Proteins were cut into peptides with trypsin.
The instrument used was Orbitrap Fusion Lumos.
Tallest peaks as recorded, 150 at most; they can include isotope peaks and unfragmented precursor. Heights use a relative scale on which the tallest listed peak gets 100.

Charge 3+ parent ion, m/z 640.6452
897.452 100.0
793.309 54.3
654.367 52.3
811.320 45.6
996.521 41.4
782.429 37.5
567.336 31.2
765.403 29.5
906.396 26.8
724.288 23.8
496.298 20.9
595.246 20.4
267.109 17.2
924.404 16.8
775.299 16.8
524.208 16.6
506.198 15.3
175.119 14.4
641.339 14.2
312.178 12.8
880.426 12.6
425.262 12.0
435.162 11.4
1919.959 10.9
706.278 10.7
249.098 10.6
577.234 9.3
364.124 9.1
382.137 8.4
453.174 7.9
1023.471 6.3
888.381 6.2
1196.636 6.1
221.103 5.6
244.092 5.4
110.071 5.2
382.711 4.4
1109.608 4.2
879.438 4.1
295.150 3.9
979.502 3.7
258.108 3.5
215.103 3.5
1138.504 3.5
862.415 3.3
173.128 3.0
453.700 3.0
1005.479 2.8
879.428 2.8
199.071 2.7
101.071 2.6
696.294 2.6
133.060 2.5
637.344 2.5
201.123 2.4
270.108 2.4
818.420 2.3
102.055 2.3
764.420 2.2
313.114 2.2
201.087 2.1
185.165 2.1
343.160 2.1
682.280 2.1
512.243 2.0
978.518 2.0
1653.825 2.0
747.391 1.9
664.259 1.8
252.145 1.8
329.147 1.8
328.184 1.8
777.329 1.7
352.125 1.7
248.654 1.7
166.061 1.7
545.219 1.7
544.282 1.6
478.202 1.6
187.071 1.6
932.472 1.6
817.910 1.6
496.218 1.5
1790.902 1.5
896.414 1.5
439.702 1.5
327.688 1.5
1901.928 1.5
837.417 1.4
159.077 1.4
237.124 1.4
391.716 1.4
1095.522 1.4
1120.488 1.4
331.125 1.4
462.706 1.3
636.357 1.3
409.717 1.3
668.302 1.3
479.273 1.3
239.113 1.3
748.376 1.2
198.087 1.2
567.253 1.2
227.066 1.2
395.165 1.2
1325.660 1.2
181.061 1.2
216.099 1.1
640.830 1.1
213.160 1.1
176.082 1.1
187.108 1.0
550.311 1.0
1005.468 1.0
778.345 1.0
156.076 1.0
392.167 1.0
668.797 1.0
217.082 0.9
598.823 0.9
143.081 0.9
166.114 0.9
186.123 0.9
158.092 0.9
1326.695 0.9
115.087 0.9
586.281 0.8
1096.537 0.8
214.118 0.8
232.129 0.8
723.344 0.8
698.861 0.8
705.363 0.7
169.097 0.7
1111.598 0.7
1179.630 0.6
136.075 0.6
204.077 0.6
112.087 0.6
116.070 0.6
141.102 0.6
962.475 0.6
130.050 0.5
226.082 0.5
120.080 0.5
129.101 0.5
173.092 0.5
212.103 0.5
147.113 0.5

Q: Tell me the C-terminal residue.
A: Arginine, symbol R.

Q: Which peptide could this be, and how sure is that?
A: EHDAAAESLVDQSAALHR
Certainty: confident, 99%

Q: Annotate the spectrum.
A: 101.071 immonium Q, 102.055 a1, 110.071 immonium H, 112.087 immonium R-NH3, 115.087 int AA-CO, 143.081 int AA, 158.092 y1-NH3, 159.077 int SA, 173.092 int AE-CO, 173.128 int SL-CO, 175.119 y1, 185.165 int LV-CO, 187.071 int DA, 187.108 int VD-CO, 198.087 int QS-H2O, 199.071 int ES-H2O, 201.087 int AE, 201.123 int SL, 213.160 int LV, 214.118 int AAA, 215.103 int VD, 216.099 int QS, 217.082 int ES, 239.113 a2, 244.092 int DQ, 248.654 y4(2+), 249.098 b2-H2O, 258.108 int DAA, 267.109 b2, 295.150 y2-NH3, 312.178 y2, 313.114 int DQS-H2O, 327.688 y6(2+), 328.184 int LVD, 329.147 int DAAA, 331.125 int DQS, 343.160 int VDQ, 364.124 b3-H2O, 382.137 b3, 382.711 y7-H2O(2+), 391.716 y7(2+), 395.165 int HDAA, 425.262 y3, 435.162 b4-H2O, 453.174 b4, 453.700 b9-H2O(2+), 462.706 b9(2+), 479.273 y4-NH3, 496.218 a5, 496.298 y4, 506.198 b5-H2O, 512.243 b10(2+), 524.208 b5, 550.311 y5-NH3, 567.253 a6, 567.336 y5, 577.234 b6-H2O, 595.246 b6, 598.823 y11(2+), 636.357 y6-H2O, 637.344 y6-NH3, 654.367 y6, 696.294 a7, 698.861 y13(2+), 706.278 b7-H2O, 724.288 b7, 764.420 y7-H2O, 765.403 y7-NH3, 782.429 y7, 793.309 b8-H2O, 811.320 b8, 879.438 y8-H2O, 880.426 y8-NH3, 896.414 a9, 897.452 y8, 906.396 b9-H2O, 924.404 b9, 978.518 y9-H2O, 979.502 y9-NH3, 996.521 y9, 1005.468 b10-H2O, 1023.471 b10, 1109.608 y10, 1120.488 b11-H2O, 1138.504 b11, 1196.636 y11, 1653.825 y16

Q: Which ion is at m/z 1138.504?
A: That's b11 at m/z 1138.504, in other words the first 11 residues (EHDAAAESLVD), charge 1+.

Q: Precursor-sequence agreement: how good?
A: That is an error of +0.2 ppm, since the calculated m/z is 640.6450.

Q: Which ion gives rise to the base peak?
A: The ion y8 accounts for m/z 897.452: the last 8 residues (DQSAALHR), charge 1+.